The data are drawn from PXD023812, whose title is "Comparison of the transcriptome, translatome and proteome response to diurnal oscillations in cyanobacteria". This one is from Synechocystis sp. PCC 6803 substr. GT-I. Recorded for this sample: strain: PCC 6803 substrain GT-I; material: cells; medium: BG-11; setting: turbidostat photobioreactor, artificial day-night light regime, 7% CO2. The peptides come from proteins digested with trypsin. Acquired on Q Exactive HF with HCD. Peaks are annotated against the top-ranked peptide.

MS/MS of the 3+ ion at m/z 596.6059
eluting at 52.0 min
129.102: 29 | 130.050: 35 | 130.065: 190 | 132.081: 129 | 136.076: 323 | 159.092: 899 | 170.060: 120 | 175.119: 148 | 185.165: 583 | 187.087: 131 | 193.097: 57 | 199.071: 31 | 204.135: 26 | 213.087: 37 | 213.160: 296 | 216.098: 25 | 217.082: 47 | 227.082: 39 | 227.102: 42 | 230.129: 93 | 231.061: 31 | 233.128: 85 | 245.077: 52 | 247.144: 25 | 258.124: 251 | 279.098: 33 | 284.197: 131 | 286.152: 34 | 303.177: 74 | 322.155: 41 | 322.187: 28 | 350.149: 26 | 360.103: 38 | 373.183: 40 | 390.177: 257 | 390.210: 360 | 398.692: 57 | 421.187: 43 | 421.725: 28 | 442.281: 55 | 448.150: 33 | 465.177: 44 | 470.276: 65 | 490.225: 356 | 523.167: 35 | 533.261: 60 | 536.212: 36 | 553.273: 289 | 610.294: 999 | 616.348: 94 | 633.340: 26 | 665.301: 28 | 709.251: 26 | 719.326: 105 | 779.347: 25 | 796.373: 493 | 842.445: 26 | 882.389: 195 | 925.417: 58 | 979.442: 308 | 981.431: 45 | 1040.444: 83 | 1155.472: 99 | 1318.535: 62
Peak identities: {"y_1": 175.119, "y_2": 303.177, "y_3": 390.210, "y_4": 553.273, "y_5": 610.294, "y_6": 796.373, "y_6^2": 398.692, "y_7": 925.417, "y_8": 1040.444, "y_9": 1155.472, "y_10": 1318.535, "b_2": 213.160, "b_3": 284.197, "b_4": 470.276, "b_5": 633.340, "y_2-NH3": 286.152, "y_3-NH3": 373.183, "y_6-NH3": 779.347, "y_6-NH3^2": 390.177, "a_2": 185.165, "a_4": 442.281, "int SQ": 216.098, "int N[Deamidated]E-CO": 217.082, "int AW-CO": 230.129, "int DN[Deamidated]": 231.061, "int N[Deamidated]E": 245.077, "int AW": 258.124, "int YD": 279.098, "int WY-CO": 322.155, "int WY": 350.149, "int DN[Deamidated]E": 360.103, "int AWY": 421.187, "int WYD": 465.177, "int YDN[Deamidated]E": 523.167, "int AWYD": 536.212, "immonium Y": 136.076, "immonium W": 159.092}
ID: VIAWYDN[Deamidated]EWGYSQR
Est. probability: 0.99
Also possible: none
PTMs: deamidation on N7; Formula: C83H110N20O25; Monoisotopic mass: 1786.7951 Da; Intensity explained: 73%; Backbone bonds with an ion: 12 of 13; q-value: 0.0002; Source protein: Glyceraldehyde-3-phosphate dehydrogenase 2 (gap2, P80505); Protein positions: 311-324